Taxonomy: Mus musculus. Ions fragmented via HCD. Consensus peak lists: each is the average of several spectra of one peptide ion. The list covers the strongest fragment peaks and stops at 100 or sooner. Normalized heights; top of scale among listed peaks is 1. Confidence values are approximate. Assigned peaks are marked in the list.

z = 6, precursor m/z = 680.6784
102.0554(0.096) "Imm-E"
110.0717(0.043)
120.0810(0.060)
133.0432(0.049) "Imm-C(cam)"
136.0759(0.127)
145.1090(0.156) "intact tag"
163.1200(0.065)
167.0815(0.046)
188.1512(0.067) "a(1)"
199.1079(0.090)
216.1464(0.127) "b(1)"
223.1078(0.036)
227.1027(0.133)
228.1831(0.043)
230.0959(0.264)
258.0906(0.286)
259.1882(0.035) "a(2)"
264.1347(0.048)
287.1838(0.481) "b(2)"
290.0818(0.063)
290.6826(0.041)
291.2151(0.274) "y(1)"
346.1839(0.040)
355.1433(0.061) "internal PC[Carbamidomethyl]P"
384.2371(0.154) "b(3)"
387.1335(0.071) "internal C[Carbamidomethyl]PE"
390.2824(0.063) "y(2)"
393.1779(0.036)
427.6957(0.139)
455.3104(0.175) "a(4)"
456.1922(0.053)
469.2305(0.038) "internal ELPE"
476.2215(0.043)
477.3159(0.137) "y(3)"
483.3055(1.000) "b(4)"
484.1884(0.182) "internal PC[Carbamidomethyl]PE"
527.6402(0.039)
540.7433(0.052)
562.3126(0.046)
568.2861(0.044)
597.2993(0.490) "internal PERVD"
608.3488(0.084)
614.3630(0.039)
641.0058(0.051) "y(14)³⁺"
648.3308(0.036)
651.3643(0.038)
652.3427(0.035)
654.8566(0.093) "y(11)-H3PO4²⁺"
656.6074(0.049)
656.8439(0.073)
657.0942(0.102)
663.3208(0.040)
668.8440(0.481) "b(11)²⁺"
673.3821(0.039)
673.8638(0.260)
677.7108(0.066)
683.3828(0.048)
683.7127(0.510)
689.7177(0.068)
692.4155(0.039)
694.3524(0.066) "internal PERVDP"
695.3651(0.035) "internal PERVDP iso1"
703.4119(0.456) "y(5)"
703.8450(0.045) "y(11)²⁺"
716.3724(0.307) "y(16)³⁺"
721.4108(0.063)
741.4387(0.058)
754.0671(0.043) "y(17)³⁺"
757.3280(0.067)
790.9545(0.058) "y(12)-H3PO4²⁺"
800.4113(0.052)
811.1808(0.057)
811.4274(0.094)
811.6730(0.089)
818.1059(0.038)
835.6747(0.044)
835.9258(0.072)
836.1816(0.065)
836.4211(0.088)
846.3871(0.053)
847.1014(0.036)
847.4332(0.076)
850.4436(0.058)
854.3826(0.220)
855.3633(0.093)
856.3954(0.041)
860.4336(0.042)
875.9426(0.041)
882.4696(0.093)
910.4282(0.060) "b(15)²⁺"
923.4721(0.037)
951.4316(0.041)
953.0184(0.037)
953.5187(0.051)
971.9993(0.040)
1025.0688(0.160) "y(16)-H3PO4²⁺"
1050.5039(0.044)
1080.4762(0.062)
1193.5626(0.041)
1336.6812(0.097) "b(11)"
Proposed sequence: [iTRAQ4plex]-AAPVPC[Carbamidomethyl]PERVDPPC[Carbamidomethyl]ELPELEK[iTRAQ4plex]PERGPS[Phospho]PESVK[iTRAQ4plex] - fairly confident
Modified residues: an iTRAQ 4-plex tag on the N-terminus, carbamidomethylation on C6, carbamidomethylation on C14, an iTRAQ 4-plex tag on K21, phosphorylation on S27 and an iTRAQ 4-plex tag on K32; Chemical formula: C166[13C]9H285N45[15N]3O57PS2; Theoretical neutral mass: 4078.0270 Da; Share of listed intensity explained: 52%; Protein match: Chromosome alignment-maintaining phosphoprotein 1 (Champ1, Q8K327); Residues: 178-209